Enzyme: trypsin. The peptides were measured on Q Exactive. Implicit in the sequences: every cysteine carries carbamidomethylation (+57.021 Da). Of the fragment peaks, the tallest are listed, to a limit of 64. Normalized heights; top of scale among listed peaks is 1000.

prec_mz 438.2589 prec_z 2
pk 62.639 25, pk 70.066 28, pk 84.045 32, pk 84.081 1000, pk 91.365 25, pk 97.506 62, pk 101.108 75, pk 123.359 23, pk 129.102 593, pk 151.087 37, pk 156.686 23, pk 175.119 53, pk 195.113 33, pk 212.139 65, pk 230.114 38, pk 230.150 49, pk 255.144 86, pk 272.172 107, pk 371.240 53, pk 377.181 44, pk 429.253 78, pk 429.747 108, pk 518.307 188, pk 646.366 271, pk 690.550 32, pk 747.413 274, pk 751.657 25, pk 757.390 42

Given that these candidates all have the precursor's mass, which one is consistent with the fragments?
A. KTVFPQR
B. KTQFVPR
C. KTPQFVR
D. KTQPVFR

B, KTQFVPR. b and y ions matched: 4 for A, 7 for B, 4 for C and 5 for D.

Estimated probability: 0.99
What each peak is: imm. P at 70.066 | imm. Q-NH3 at 84.045 | imm. K-NH3 at 84.081 | a1 at 101.108 | y1 at 175.119 | b2-H2O at 212.139 | int(TQ) at 230.114 | b2 at 230.150 | y2-NH3 at 255.144 | y2 at 272.172 | y3 at 371.240 | int(TQF) at 377.181 | precursor-H2O^2 at 429.253 | precursor-NH3^2 at 429.747 | y4 at 518.307 | y5 at 646.366 | y6 at 747.413